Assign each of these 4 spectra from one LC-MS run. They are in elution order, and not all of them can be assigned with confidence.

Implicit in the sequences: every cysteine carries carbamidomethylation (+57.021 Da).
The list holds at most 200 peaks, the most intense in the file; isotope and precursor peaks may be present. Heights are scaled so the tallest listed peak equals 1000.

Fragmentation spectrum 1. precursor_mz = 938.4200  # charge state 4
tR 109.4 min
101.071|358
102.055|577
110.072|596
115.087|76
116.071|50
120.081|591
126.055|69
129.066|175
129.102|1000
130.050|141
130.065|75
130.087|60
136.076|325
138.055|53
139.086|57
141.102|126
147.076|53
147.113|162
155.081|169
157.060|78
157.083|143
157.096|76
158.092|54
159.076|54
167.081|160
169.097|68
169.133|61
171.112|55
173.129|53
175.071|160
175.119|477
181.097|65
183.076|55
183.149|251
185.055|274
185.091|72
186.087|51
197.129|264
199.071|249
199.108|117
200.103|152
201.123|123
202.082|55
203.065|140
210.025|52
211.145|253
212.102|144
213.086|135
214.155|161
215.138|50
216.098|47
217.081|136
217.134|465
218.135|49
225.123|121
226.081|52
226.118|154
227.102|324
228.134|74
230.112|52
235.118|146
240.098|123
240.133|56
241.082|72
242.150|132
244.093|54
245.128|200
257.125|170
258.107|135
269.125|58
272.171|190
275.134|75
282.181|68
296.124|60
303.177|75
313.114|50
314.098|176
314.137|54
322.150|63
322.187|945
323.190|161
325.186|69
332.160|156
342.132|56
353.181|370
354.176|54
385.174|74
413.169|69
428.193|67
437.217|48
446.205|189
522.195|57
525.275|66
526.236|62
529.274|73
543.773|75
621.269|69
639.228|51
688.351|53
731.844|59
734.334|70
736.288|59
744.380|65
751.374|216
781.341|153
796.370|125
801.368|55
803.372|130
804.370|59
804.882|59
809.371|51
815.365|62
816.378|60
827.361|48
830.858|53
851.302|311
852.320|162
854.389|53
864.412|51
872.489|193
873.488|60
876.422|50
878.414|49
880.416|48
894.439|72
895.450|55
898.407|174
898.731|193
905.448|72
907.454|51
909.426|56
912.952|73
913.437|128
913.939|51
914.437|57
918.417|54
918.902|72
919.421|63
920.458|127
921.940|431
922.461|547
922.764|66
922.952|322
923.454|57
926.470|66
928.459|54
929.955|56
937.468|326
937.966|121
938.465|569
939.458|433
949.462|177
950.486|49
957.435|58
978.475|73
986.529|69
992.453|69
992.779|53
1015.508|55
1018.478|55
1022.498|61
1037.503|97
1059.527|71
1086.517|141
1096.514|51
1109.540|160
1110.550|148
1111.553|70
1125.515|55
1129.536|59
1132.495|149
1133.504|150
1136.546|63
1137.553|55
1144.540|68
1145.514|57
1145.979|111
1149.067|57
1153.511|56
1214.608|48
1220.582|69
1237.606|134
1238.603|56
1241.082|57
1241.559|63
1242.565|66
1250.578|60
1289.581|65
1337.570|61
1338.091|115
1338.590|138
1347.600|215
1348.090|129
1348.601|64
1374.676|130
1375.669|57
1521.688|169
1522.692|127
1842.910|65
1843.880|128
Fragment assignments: y1 +R = 175.12, y2 +F = 322.19, y3 +D = 437.22, y6 +TNE = 781.34, y7 +L = 894.44, y9 +SK = 1109.54, y10 +Q = 1237.61, y11 +H = 1374.68, y13^2 +SF = 804.88, y15 +PH = 1842.91, y15^2 = 921.94, y18^2 +VDD = 1086.52, y21^2 +GHD = 1241.08, y23^3 +PD = 898.41, b2 +DS = 203.07, y1-17 = 158.09, y7-18 = 876.42, y10-17 = 1220.58, y13-17^2 = 796.37, y14-18^2 = 864.41, y15-18^2 = 912.95, y15-17^2 = 913.44, y22-18^2 = 1289.58, y23-18^2 = 1338.09, b2-18 = 185.06, b3-18 = 314.10, b16-18^2 = 830.86, a2 = 175.07, int(PLA) = 282.18, int(PHS) = 322.15, int(NPL) = 325.19, int(PFS) = 332.16, int(PFSN) = 446.21, int(PDGHD) = 522.20, int(PHSFHQ) = 734.33, imm. Q = 101.07, imm. E = 102.06, imm. H = 110.07, imm. F = 120.08, y2+i = 323.19, y7+i = 895.45, y15-17^2+i = 913.94, y15-17^2+2i = 914.44, y9+i = 1110.55, y9+2i = 1111.55, y10+i = 1238.60, y23-18^2+i = 1338.59, y11+i = 1375.67
Candidate: DSEPFSNPLAPDGHDVDDPHSFHQSKLTNEDFR
Est. probability: 90%
PTMs: none
Precursor mass error: -2.9 ppm

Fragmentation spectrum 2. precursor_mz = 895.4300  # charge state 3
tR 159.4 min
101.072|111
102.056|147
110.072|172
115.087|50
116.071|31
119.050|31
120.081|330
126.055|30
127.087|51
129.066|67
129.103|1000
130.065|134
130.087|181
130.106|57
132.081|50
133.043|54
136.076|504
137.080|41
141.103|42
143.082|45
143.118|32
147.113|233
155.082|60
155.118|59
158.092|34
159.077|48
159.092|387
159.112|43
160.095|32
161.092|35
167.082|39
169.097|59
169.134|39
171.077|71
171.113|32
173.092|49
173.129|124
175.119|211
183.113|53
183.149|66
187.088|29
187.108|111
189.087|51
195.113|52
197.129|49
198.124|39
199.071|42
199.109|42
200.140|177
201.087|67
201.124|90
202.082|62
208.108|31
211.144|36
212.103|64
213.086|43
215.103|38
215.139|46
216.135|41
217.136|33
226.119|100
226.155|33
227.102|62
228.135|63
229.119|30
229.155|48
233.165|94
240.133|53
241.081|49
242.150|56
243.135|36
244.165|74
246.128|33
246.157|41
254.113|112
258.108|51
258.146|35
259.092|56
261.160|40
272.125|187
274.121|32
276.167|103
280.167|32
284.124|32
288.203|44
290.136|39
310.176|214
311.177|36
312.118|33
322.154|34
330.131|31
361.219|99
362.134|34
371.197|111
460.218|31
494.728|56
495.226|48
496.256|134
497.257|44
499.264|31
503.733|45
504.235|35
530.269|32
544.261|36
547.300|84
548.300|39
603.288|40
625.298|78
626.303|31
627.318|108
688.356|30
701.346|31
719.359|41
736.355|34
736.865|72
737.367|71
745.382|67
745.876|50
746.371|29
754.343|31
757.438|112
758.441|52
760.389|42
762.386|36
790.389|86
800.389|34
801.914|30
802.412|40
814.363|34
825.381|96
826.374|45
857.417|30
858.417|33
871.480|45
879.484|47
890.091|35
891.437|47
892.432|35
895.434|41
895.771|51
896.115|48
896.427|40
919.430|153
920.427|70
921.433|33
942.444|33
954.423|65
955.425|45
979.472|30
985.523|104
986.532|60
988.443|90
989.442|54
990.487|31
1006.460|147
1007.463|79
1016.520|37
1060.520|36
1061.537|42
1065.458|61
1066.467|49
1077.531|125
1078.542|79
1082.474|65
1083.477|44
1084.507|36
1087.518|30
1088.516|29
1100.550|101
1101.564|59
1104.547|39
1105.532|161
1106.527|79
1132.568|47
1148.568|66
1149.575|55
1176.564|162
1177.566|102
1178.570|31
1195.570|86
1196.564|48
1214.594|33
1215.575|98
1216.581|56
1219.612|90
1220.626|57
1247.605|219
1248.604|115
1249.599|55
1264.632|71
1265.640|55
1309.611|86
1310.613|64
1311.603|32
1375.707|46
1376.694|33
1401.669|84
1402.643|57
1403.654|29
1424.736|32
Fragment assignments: y1 +K = 147.11, y2 +Y = 310.18, y3 +W = 496.26, y4 +E = 625.30, y5 +E = 754.34, y6 +A = 825.38, y7 +E = 954.42, y8 +Q = 1082.47, y9 +L = 1195.57, y10 +N = 1309.61, y11^2 +K = 719.36, b2 +DV = 215.10, b4 +RQ = 499.26, b5 +Q = 627.32, b6 +Y = 790.39, b7 +E = 919.43, b7^2 = 460.22, b8 +S = 1006.46, b8^2 = 503.73, b9 +V = 1105.53, b10 +A = 1176.56, b11 +A = 1247.61, b12 +K = 1375.71, b12^2 = 688.36, b13^2 +N = 745.38, b14^2 +L = 801.91, y1-18 = 129.10, y1-17 = 130.09, y8-17 = 1065.46, y18-18^2 = 1084.51, y19-18^2 = 1148.57, b8-18 = 988.44, b8-18^2 = 494.73, b9-18 = 1087.52, b9-18^2 = 544.26, b13-17^2 = 736.87, b15-17^2 = 857.42, a2 = 187.11, a7 = 891.44, a9 = 1077.53, a11 = 1219.61, precursor^3 = 895.43, int(SVA-18) = 240.13, int(VAA) = 242.15, int(SVA) = 258.15, int(EAE-18) = 312.12, int(EAE) = 330.13, int(LQE) = 371.20, imm. Q = 101.07, imm. E = 102.06, imm. Y = 136.08, imm. W = 159.09, y1-18+i = 130.11, imm. Y+i = 137.08, imm. W+i = 160.10, y2+i = 311.18, b8-18^2+i = 495.23, y3+i = 497.26, b8^2+i = 504.24, y4+i = 626.30, b13-17^2+i = 737.37, b14^2+i = 802.41, precursor^3+i = 895.77, b7+i = 920.43, b7+2i = 921.43, y7+i = 955.43, b8-18+i = 989.44, b8+i = 1007.46, y8-17+i = 1066.47, a9+i = 1078.54, y8+i = 1083.48, b9-18+i = 1088.52, b9+i = 1106.53, b10+i = 1177.57, b10+2i = 1178.57, y9+i = 1196.56, b11+i = 1248.60, b11+2i = 1249.60, y10+i = 1310.61
Candidate: DVRQQYESVAAKNLQEAEEWYK
Est. probability: 90%
PTMs: none
Precursor mass error: -7.3 ppm

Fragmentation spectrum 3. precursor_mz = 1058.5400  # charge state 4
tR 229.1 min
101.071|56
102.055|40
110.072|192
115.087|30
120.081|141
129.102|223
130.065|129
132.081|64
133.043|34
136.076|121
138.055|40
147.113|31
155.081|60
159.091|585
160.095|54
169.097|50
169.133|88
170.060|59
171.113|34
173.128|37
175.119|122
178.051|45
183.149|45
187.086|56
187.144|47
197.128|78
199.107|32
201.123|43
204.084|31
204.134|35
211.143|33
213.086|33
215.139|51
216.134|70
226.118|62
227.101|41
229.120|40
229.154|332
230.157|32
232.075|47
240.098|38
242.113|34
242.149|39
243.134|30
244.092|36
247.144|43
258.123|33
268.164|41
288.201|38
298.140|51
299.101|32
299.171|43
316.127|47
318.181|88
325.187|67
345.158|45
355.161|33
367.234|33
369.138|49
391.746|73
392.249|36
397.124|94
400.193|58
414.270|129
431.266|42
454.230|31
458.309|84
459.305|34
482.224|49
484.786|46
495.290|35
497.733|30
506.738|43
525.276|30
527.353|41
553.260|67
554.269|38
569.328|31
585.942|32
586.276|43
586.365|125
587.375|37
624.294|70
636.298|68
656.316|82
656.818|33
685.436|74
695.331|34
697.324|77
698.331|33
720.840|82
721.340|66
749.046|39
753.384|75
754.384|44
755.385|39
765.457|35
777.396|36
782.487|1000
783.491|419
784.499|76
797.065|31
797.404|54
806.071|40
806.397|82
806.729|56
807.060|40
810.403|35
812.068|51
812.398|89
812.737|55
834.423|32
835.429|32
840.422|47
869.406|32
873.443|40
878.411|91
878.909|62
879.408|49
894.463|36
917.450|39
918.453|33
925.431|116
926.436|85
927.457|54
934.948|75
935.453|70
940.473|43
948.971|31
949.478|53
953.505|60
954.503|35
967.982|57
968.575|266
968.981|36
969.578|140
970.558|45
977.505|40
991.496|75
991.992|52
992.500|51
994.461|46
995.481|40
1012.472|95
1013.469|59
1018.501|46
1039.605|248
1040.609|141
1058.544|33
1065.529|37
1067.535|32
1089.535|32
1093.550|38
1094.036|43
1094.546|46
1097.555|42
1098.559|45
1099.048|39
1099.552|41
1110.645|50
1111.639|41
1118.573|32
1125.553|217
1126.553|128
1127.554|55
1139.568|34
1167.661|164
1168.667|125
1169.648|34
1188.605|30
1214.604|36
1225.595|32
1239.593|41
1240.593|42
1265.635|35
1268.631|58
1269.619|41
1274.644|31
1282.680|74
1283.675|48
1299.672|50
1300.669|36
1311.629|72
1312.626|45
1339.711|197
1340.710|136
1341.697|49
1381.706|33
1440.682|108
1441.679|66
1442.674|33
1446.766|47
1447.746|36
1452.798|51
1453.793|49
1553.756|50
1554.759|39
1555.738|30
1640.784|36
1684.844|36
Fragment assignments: y1 +R = 175.12, y2 +I = 288.20, y4 +GL = 458.31, y5 +Q = 586.37, y6 +V = 685.44, y7 +P = 782.49, y7^2 = 391.75, y8 +W = 968.58, y8^2 = 484.79, y9 +A = 1039.61, y10 +A = 1110.65, y11 +G = 1167.66, y12 +D = 1282.68, y13 +G = 1339.71, y14 +L = 1452.80, b3 +GDA = 244.09, b4 +R = 400.19, b7 +PAE = 697.32, b8 +I = 810.40, b9 +D = 925.43, b10 +S = 1012.47, b10^2 = 506.74, b11 +L = 1125.55, b12 +W = 1311.63, b12^2 = 656.32, b13 +E = 1440.68, b13^2 = 720.84, b14 +I = 1553.76, b15 +S = 1640.78, b17^2 +KQ = 948.97, b20^2 +IEG = 1098.56, b22^3 +HT = 812.07, y7-17 = 765.46, b10-18 = 994.46, b10-18^2 = 497.73, b20-18^2 = 1089.54, b23-17^2 = 1265.64, a11 = 1097.56, int(PA) = 169.10, int(PV-28) = 169.13, int(LG) = 171.11, int(SL-28) = 173.13, int(TI-28) = 187.14, int(PV) = 197.13, int(SL) = 201.12, int(TI) = 215.14, int(SK) = 216.13, int(CA) = 232.08, int(QI) = 242.15, int(EI) = 243.13, int(AW) = 258.12, int(PAE) = 298.14, int(QGL) = 299.17, int(WE) = 316.13, int(PVQ) = 325.19, int(ICA) = 345.16, int(PVQGL) = 495.29, imm. Q = 101.07, imm. E = 102.06, imm. H = 110.07, imm. C(cam) = 133.04, imm. W = 159.09, imm. W+i = 160.10, y7^2+i = 392.25, b12^2+i = 656.82, b7+i = 698.33, b13^2+i = 721.34, y7+i = 783.49, y7+2i = 784.50, b22^3+i = 812.40, b22^3+2i = 812.74, b9+i = 926.44, b17^2+i = 949.48, y8+i = 969.58, b10+i = 1013.47, y9+i = 1040.61, y10+i = 1111.64, b11+i = 1126.55, b11+2i = 1127.55, y11+i = 1168.67, y12+i = 1283.68, b12+i = 1312.63, y13+i = 1340.71, b13+i = 1441.68, b13+2i = 1442.67, y14+i = 1453.79, b14+i = 1554.76
Candidate: GDARPAEIDSLWEISKQIEGHTICALGDGAAWPVQGLIR with an M+1 precursor
Est. probability: 80%
Other contenders: GDARPAEIDSLWEISKQ[Deamidated]IEGHTICALGDGAAWPVQGLIR 5%
Deamidation and a 13C precursor both add about 1 Da.

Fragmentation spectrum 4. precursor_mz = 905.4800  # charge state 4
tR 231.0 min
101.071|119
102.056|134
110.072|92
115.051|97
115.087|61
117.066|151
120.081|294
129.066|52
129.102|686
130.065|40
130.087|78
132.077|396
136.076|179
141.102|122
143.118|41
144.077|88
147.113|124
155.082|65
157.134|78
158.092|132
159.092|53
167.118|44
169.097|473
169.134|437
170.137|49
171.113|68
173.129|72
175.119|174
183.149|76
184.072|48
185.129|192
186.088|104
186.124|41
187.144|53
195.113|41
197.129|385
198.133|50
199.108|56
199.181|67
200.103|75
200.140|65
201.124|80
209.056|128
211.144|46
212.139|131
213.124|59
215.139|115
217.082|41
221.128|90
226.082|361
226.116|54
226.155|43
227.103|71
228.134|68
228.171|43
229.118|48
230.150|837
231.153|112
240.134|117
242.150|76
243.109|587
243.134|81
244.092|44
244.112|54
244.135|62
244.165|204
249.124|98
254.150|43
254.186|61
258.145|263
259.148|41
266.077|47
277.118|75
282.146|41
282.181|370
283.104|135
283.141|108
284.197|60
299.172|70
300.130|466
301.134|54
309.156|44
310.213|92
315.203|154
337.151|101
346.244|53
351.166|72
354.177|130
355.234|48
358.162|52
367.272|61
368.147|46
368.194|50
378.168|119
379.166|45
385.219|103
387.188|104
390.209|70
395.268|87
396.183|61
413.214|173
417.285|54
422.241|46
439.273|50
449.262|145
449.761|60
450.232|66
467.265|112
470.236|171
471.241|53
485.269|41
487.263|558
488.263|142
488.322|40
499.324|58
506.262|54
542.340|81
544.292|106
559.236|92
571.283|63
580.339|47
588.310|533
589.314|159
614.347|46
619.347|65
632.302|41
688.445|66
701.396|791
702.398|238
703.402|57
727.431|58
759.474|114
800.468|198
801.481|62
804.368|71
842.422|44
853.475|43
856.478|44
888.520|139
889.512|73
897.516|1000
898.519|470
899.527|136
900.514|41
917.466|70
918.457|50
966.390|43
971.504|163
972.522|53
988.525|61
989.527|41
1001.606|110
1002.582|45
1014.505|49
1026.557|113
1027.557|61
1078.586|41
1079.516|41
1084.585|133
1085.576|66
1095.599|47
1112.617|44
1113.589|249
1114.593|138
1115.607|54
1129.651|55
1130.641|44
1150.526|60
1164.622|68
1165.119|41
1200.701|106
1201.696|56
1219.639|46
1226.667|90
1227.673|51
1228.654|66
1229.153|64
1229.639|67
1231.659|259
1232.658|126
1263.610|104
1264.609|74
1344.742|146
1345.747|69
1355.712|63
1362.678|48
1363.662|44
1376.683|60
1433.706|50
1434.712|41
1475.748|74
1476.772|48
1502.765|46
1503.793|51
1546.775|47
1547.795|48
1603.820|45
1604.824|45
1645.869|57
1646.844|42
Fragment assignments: y1 +R = 175.12, y3 +SQ = 390.21, y4 +P = 487.26, y5 +T = 588.31, y6 +I = 701.40, y7 +V = 800.47, y8 +P = 897.52, y8^2 = 449.26, y9 +E = 1026.56, y10 +S = 1113.59, y11 +I = 1226.67, y12 +E = 1355.71, y14 +TF = 1603.82, b2 +NQ = 243.11, b3 +G = 300.13, b4 +I = 413.21, b13 = 1546.78, y1-17 = 158.09, y4-17 = 470.24, y5-17 = 571.28, b2-17 = 226.08, b3-17 = 283.10, b4-17 = 396.18, a4 = 385.22, int(GII) = 284.20, int(QGI) = 299.17, int(PVI) = 310.21, int(GIIA) = 355.23, int(TFE) = 378.17, int(KTFE) = 506.26, imm. Q = 101.07, imm. E = 102.06, imm. F = 120.08, imm. Y = 136.08, imm. W = 159.09, b2+i = 244.11, b3+i = 301.13, y8^2+i = 449.76, y4-17+i = 471.24, y4+i = 488.26, y5+i = 589.31, y6+i = 702.40, y6+2i = 703.40, y8+i = 898.52, y8+2i = 899.53, y9+i = 1027.56, y10+i = 1114.59, y11+i = 1227.67, y14+i = 1604.82
Candidate: NQGIIALSYRDWEEIVKTFEISEPVITPSQR
Est. probability: 99%
PTMs: none
Precursor mass error: +5.0 ppm

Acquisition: The sample was obtained from Homo sapiens. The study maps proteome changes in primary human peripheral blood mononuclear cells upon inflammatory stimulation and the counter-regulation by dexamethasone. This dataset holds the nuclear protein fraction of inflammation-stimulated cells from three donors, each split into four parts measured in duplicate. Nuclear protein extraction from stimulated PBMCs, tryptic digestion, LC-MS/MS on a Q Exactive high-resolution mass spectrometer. Experimental condition: material: peripheral blood mononuclear cells; treatment: inflammatory stimulation; extract: nuclear proteins; method: Q Exactive LC-MS/MS. The protease used was trypsin. Dissociation method: HCD.